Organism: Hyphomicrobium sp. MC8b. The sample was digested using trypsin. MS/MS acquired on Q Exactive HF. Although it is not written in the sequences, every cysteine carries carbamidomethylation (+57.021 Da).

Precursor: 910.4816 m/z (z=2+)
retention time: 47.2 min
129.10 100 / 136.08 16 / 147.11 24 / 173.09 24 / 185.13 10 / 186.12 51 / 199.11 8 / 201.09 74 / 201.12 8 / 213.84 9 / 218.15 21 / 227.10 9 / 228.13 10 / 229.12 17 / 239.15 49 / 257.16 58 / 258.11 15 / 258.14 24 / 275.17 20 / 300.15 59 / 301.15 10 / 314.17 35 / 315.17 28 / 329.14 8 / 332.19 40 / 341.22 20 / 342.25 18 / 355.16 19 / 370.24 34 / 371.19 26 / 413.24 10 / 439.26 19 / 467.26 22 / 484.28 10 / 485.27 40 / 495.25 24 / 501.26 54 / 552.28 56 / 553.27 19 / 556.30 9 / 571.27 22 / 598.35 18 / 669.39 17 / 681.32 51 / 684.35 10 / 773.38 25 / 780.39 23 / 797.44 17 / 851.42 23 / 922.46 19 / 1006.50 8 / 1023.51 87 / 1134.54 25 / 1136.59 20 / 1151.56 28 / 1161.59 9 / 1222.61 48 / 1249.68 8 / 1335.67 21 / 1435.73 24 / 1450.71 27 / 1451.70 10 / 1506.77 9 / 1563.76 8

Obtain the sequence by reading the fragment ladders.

The precursor appears at m/z 910.4816 with charge 2+; its neutral mass is 1818.949 Da.

y fragments, read from the C-terminus, starting with one water and one proton (19.018):
y1 147.11: +128.09 = K
y2 218.15: +71.04 = A
y3 332.19: +114.04 = N
y4 495.25: +163.06 = Y
y5 552.28: +57.03 = G
y6 681.32: +129.04 = E
y7 780.39: +99.07 = V
y8 851.42: +71.03 = A
y9 922.46: +71.04 = A
y10 1023.51: +101.05 = T
y11 1151.56: +128.05 = Q
y12 1222.61: +71.05 = A
y14 1450.71: +228.10 = tentatively D + L/I, or E + V, or M + P, or N + N, order unknown
Whole peptide (MH+) minus the last y ion: 369.25 = a stretch that the mass alone does not identify

b-ion ladder, read starting at the N-terminus, from a single proton (1.007):
b2 186.12: +185.11 = tentatively G + K, order unknown
b3 257.16: +71.04 = A
b4 370.24: +113.08 = L/I
b5 485.27: +115.03 = D
b6 598.35: +113.08 = L/I
b7 669.39: +71.04 = A
b8 797.44: +128.05 = Q

That gives (185.11 Da)ALDLAQTAAVEGYNAK; these steps do not settle the rest. L is written for L/I.

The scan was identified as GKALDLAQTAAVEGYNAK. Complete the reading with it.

- GK: calculated 185.116, observed 185.11
Whole peptide: calculated 1818.948 Da, measured 1818.949.

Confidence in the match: near certain
Fragment annotation: 147.11 y1 +K, 218.15 y2 +A, 332.19 y3 +N, 495.25 y4 +Y, 552.28 y5 +G, 681.32 y6 +E, 780.39 y7 +V, 851.42 y8 +A, 922.46 y9 +A, 1023.51 y10 +T, 1151.56 y11 +Q, 1222.61 y12 +A, 1335.67 y13 +L, 1450.71 y14 +D, 186.12 b2 +GK, 257.16 b3 +A, 370.24 b4 +L, 485.27 b5 +D, 598.35 b6 +L, 669.39 b7 +A, 797.44 b8 +Q, 129.10 y1-H2O, 201.12 y2-NH3, 315.17 y3-NH3, 1134.54 y11-NH3, 239.15 b3-H2O, 467.26 b5-H2O, 342.25 a4, 173.09 internal TA, 185.13 internal AL, 229.12 internal LD, 300.15 internal ALD, 371.19 internal AAVE, 413.24 internal ALDL, 136.08 immonium Y
Likely interfering peptide: AEIAGELILHNGTPEQK [z=2] - 201.09 b2, 275.17 y2, 314.17 b3, 501.26 y4, 571.27 b6, 684.35 b7, 773.38 y7